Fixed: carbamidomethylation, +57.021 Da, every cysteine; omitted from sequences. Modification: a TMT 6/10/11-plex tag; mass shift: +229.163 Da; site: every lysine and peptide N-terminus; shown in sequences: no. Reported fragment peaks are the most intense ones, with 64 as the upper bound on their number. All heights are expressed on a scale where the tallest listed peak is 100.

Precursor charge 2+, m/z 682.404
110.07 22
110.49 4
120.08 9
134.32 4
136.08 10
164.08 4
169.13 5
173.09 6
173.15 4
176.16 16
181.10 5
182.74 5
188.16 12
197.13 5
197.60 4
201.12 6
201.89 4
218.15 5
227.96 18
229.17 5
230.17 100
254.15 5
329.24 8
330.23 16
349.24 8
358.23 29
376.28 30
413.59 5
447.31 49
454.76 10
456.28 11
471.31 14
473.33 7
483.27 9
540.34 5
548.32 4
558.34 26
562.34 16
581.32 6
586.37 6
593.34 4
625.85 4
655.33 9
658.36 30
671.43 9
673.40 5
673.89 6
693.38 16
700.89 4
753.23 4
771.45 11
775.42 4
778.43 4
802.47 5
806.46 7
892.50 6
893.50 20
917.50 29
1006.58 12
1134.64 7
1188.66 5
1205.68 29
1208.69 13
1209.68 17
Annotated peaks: cleaved tag = 230.17 | a1 = 330.23 | b1 = 358.23 | y1 = 376.28 | y2 = 447.31 | b2 = 471.31 | b3-H2O = 540.34 | b3 = 558.34 | y3 = 562.34 | b4 = 671.43 | prec-H2O^2 = 673.40 | prec-NH3^2 = 673.89 | y4 = 693.38 | b5 = 802.47 | y5 = 806.46 | y6 = 893.50 | b6 = 917.50 | y7 = 1006.58
Best candidate: QLSLMDAK 0.99
PTMs: only the fixed ones; Elemental formula: C54[13C]8H108N12[15N]2O17S; Theoretical neutral mass: 1362.7947 Da; Explained intensity: 51%; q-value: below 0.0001; Measured neutral mass: 1362.793 Da; Order taken from the database: none

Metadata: The sample comes from Drosophila melanogaster. Sample details: material: embryos; time: 18-24 h after egg laying; extract: anti-HA immunoprecipitation; mixed conditions: BRWD3-HA IP and Oregon-R control IP, 3 replicates each. The digest was prepared with trypsin. MS instrument: Orbitrap Fusion | fragmentation: HCD.